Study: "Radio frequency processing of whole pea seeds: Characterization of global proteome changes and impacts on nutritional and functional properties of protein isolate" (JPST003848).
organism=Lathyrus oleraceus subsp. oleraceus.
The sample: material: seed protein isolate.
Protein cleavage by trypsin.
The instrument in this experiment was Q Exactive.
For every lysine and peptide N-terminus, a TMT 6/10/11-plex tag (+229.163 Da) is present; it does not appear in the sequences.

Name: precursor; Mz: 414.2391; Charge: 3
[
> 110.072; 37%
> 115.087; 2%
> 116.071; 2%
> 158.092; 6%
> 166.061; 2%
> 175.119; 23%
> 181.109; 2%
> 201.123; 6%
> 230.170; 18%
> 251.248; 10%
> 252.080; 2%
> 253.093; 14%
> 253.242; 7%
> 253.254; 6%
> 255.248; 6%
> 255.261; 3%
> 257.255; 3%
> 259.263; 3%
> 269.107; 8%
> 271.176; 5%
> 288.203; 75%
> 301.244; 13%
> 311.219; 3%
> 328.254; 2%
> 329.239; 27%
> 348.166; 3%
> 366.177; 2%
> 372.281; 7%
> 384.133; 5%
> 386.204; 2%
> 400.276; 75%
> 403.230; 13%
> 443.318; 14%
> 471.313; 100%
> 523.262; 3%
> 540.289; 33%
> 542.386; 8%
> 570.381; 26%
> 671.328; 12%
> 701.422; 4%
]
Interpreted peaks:
y1	175.12
y2	288.20
y3	403.23
y4	540.29
y5	671.33
b1	329.24
b2	400.28
b3	471.31
b4	570.38
b5	701.42
y1-NH3	158.09
y2-NH3	271.18
y3-NH3	386.20
y4-NH3	523.26
a1	301.24
a2	372.28
a3	443.32
a4	542.39
internal HD	253.09
internal MH	269.11
internal HDL	366.18
internal MHD	384.13
H immonium	110.07
intact tag	230.17
Best match: VAAVMHDLR, 99%
Modified residues: only the fixed ones; Molecular formula: C51[13C]4H94N15[15N]O14S; Precursor error: -0.5 ppm; Share of listed intensity explained: 90%; Bonds covered: 8 of 8; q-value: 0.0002